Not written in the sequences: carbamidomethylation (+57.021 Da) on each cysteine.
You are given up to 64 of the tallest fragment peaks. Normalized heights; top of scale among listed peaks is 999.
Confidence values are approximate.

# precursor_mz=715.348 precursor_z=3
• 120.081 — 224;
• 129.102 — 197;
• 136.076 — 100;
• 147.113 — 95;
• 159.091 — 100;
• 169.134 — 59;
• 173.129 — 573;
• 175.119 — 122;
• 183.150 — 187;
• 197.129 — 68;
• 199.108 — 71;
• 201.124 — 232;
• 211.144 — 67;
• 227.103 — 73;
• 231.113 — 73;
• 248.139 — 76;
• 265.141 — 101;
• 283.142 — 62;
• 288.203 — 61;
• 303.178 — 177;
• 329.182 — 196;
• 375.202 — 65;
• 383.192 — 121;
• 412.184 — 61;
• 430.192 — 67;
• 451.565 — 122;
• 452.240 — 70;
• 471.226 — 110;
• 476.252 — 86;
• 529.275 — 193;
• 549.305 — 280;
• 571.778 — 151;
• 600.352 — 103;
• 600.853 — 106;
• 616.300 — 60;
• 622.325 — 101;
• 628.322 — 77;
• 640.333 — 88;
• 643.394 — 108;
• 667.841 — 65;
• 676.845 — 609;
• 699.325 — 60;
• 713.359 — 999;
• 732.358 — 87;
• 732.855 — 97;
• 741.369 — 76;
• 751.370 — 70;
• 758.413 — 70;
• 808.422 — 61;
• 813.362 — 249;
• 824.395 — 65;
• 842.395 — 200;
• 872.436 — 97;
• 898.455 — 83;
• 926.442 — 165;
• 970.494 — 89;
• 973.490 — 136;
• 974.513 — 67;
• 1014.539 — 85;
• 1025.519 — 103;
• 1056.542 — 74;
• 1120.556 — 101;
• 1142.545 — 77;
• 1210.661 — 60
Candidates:
#1 (+42.01)-CLFTVEPLGDKEPSPEQR	0.90
Mods: acetylation on the N-terminus; Molecular formula: C93H146N24O32S; Calculated mass: 2143.0256 Da; Explained intensity: 43%; Bond coverage: 11 of 17; Source protein: Protein fuzzy homolog (FUZ, Q9BT04); Protein positions: 309-326; Organism: Homo sapiens; Observed mass: 2143.022 Da; Stretches of unproven order: C1-V5, G9-D10, P15-E16
Interpreted peaks: 120.081 -> imm(F) | 175.119 -> y1 | 265.141 -> y4++ | 303.178 -> y2 | 383.192 -> internal PLGD | 430.192 -> internal GDKE | 529.275 -> y4 | 571.778 -> y10++ | 616.300 -> y5 | 628.322 -> y11++ | 640.333 -> internal PLGDKE | 667.841 -> y12-H2O++ | 676.845 -> y12++ | 713.359 -> y6 | 732.358 -> y13-H2O++ | 732.855 -> y13-NH3++ | 741.369 -> y13++ | 824.395 -> y7-H2O | 842.395 -> y7 | 970.494 -> y8 | 1142.545 -> y10

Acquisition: This sample is of Homo sapiens origin. The protease used was trypsin. Ions fragmented via HCD.